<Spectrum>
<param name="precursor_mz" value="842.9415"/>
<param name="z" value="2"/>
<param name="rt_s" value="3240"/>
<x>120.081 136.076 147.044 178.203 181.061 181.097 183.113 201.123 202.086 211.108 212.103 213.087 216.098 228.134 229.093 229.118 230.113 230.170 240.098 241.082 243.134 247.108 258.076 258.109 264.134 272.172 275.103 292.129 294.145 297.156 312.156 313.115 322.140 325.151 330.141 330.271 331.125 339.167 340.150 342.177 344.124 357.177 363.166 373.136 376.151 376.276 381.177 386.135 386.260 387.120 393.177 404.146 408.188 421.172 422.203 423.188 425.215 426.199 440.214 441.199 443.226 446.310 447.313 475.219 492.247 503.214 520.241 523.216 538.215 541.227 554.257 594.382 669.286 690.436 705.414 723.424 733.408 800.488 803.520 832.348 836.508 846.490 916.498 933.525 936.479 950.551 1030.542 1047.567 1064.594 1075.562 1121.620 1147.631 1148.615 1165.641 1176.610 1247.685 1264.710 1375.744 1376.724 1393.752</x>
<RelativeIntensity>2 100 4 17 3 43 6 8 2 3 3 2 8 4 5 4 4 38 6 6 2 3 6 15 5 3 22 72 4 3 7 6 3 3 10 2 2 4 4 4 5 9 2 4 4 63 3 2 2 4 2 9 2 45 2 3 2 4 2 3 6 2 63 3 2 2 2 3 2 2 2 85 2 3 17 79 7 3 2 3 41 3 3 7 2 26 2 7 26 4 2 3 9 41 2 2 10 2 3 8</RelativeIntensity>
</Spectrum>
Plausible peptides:
* YQEVTNNLEFAK[+229.1629], 99%
Modifications: a TMT 6/10/11-plex tag on K12
Calculated monoisotopic mass: 1683.8671 Da
Precursor error: +0.8 ppm
Matched intensity: 80%
Bonds covered: 10 of 11
From protein: Caprin-1 (Caprin1, Q60865)
Species: Mus musculus
Measured neutral mass: 1683.868 Da
Stretches of unproven order: Y1-Q2
Marked peaks: y1 (376.276), y2 (447.313), y3 (594.382), y4 (723.424), y5 (836.508), y6 (950.551), y7 (1064.594), y8 (1165.641), y9 (1264.710), y10 (1393.752), b2 (292.129), b3 (421.172), b4 (520.241), y4-H2O (705.414), y6-NH3 (933.525), y7-NH3 (1047.567), y8-H2O (1147.631), y8-NH3 (1148.615), y9-NH3 (1247.685), y10-H2O (1375.744), y10-NH3 (1376.724), b2-NH3 (275.103), b3-NH3 (404.146), b4-NH3 (503.214), b7-NH3 (832.348), a2 (264.134), a3 (393.177), a4 (492.247), internal-VT-H2O (183.113), internal-VT (201.123), internal-EV-H2O (211.108), internal-TN (216.098), internal-NL (228.134), internal-NN (229.093), internal-EV (229.118), internal-QE-CO (230.113), internal-QE-H2O (240.098), internal-LE (243.134), internal-QE (258.109), internal-TNN (330.141), internal-QEV-H2O (339.167), internal-NNL (342.177), internal-QEV (357.177), internal-TNNL (443.226), imm. F (120.081), imm. Y (136.076), whole tag (230.170)

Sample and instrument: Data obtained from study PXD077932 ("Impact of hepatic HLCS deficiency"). Origin (species): Mus musculus. Sample conditions: run type: fraction series; material: liver; genotype: Hlcs floxed; time: 24 h fasted; tmt mix: eGFP-injected control and iCre-injected Hlcs liver knockout; fraction: 18. Digestion was done with trypsin. The spectra come from Orbitrap Fusion Lumos, and fragmentation was by HCD.